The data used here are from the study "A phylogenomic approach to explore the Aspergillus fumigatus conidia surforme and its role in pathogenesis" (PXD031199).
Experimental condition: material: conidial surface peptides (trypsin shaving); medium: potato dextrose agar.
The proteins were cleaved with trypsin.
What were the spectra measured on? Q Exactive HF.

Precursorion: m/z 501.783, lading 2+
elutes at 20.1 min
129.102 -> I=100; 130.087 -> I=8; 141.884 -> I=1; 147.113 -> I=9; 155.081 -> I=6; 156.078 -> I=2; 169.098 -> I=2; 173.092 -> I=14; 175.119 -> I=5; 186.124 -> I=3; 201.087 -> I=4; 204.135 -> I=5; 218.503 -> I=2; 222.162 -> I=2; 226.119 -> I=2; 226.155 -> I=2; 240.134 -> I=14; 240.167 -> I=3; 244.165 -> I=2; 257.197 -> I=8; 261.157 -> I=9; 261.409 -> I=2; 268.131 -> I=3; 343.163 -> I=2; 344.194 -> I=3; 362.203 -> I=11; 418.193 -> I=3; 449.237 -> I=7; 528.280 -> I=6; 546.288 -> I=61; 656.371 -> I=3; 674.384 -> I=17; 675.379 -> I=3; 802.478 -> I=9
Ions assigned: y(1)-H2O at 129.102; y(1)-NH3 at 130.087; y(1) at 147.113; a(2) at 173.092; y(2)-H2O at 186.124; b(2) at 201.087; y(2) at 204.135; KP internal at 226.155; KK internal at 257.197; y(3) at 261.157; PSTG internal at 343.163; y(4)-H2O at 344.194; y(4) at 362.203; y(5) at 449.237; y(6)-H2O at 528.280; y(6) at 546.288; y(7)-H2O at 656.371; y(7) at 674.384; y(8) at 802.478
Candidate: AEKKPSTGGK (confident, 99%)
Molecular formula: C42H75N13O15
Share of listed intensity explained: 84%
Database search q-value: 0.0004
Precursor neutral mass: 1001.551 Da
Specificity: one end was not made by the enzyme
Order taken from the database: A1-E2